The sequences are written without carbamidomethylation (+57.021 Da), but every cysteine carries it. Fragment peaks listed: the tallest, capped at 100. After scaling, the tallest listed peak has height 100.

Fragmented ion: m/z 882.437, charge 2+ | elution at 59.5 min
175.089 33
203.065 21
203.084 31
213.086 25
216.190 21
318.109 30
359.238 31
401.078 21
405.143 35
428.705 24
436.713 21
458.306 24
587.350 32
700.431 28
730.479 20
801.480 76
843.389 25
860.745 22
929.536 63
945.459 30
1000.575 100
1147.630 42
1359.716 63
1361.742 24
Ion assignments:
359.238 → y3 +AIR
458.306 → y4 +V
587.350 → y5 +E
700.431 → y6 +I
801.480 → y7 +T
929.536 → y8 +Q
1000.575 → y9 +A
1147.630 → y10 +F
1359.716 → y12 +PD
203.084 → b2 +AM
318.109 → b3 +D
405.143 → b4 +S
175.089 → a2
203.065 → internal-DS
213.086 → internal-PD
Suggested sequence: AMDSPDFAQTIEVAIR (very strong)
Modifications: none | Elemental formula: C76H122N20O26S | Explained intensity: 75% | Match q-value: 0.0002 | Protein's organism: Mycolicibacterium smegmatis | Measured neutral mass: 1762.859 Da

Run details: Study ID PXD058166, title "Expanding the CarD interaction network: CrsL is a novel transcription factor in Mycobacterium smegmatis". Sample organism: Mycolicibacterium smegmatis. Experimental condition: material: cells; genotype: wild type (untagged); time: stationary phase (24 h); medium: Middlebrook 7H9 with 0.2% glycerol and 0.05% Tween 80; extract: anti-FLAG immunoprecipitation eluate. The proteins underwent trypsin digestion. Mass spectrometer Orbitrap Fusion Lumos, fragmentation HCD.